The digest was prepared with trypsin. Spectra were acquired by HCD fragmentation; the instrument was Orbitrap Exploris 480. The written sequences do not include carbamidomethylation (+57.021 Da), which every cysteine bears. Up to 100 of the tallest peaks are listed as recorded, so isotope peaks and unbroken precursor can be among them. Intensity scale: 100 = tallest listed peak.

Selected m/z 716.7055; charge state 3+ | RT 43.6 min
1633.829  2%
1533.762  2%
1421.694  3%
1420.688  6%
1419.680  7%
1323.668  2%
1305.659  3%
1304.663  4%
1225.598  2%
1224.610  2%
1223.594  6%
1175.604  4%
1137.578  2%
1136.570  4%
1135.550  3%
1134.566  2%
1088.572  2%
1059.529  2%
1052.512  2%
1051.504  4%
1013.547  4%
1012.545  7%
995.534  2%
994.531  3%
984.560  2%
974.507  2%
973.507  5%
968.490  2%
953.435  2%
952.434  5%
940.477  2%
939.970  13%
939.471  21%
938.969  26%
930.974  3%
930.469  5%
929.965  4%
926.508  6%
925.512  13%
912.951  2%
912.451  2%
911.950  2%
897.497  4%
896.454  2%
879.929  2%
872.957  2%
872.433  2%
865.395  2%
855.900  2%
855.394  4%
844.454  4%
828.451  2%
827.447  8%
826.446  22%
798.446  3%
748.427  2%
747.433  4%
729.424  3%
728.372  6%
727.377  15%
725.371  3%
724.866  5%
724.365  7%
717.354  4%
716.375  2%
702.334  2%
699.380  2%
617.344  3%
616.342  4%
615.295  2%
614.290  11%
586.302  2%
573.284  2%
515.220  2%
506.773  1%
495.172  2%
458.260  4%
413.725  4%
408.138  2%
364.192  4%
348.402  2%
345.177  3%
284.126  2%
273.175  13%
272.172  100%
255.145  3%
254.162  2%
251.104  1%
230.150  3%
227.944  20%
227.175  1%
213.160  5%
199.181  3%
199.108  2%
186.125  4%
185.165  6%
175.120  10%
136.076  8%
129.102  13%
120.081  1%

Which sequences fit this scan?
- DRENVLVVSYEDLTKDPR (0.99)

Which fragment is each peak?
- 272.172: y2
- 938.969: b16++
- 826.446: b7
- 939.471: b16++ isotope
- 727.377: b6
- 939.970: b16++ 2nd isotope
- 273.175: y2 isotope
- 925.512: b8
- 614.290: b5
- 175.120: y1
- 136.076: imm. Y
- 827.447: b7 isotope
- 1419.680: b12
- 1012.545: b9
- 926.508: b8 isotope
- 1420.688: b12 isotope
- 185.165: internal VL-CO
- 1223.594: y10
- 930.469: b16-H2O++ isotope
- 973.507: y8
- 213.160: internal VL
- 1304.663: b11
- 413.725: b7++
- 364.192: b6++
- 844.454: y7
- 616.342: y5
- 929.965: b16-H2O++
- 458.260: internal DLTK
- 1013.547: b9 isotope
- 1136.570: y9
- 1175.604: b10
- 798.446: a7
- 1305.659: b11 isotope
- 230.150: internal TK
- 1421.694: b12 2nd isotope
- 255.145: y2-NH3
- 994.531: b9-H2O
- 729.424: y6
- 930.974: b16-H2O++ 2nd isotope
- 617.344: y5 isotope
- 345.177: internal TKD
- 872.957: b15-NH3++
- 974.507: y8 isotope
- 699.380: a6
- 828.451: b7 2nd isotope
- 1137.578: y9 isotope
- 515.220: b4
- 615.295: b5 isotope
- 940.477: b16++ 3rd isotope
- 495.172: internal SYED
- 995.534: b9-H2O isotope
- 408.138: internal YED
- 254.162: y2-H2O
- 1633.829: b14
- 251.104: internal SY
- 506.773: b9++

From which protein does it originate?
Sulfotransferase (LOC101704668, A0AAX6Q3V0, Heterocephalus glaber), residues 175 to 192 (shared; other genes: 1).